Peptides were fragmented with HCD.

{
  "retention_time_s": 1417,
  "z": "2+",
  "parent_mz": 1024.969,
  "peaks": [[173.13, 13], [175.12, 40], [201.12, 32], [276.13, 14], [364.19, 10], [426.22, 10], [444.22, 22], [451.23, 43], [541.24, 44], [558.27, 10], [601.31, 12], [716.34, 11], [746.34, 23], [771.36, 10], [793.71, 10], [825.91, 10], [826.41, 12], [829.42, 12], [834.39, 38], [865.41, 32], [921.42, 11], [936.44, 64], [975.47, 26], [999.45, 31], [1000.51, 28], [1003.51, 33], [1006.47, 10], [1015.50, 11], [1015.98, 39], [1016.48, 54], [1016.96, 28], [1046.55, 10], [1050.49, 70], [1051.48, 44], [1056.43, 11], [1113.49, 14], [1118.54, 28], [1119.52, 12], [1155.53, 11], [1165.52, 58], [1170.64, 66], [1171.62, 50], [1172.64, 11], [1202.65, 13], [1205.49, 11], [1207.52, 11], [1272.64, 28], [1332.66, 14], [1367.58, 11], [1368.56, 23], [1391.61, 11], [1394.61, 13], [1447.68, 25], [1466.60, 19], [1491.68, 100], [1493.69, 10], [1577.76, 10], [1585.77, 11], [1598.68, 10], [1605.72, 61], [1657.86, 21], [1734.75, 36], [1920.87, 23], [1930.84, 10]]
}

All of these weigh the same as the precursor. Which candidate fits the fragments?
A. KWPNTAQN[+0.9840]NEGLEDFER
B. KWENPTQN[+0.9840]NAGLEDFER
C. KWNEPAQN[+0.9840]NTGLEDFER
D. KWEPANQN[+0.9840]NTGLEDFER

Selected: B, KWENPTQN[+0.9840]NAGLEDFER. b and y ions that find a matching peak: 7 for A, 16 for B, 10 for C and 8 for D.

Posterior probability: 0.95
Other possibilities: KWENPTQNN[+0.9840]AGLEDFER (prob. 0.05)
What each peak is for the first candidate:
1491.68  y13+
1050.49  y9+
936.44  y8+
1605.72  y14+
1165.52  y10+
1016.48  parent-H2O++ 13C
541.24  b4-NH3+
451.23  y3+
175.12  y1+
1015.98  parent-H2O++
1734.75  y15+
865.41  y7+
999.45  b8+
746.34  y13++
1920.87  y16+
444.22  b3+
1113.49  b9+
1394.61  y12+
426.22  b3-H2O+
558.27  b4+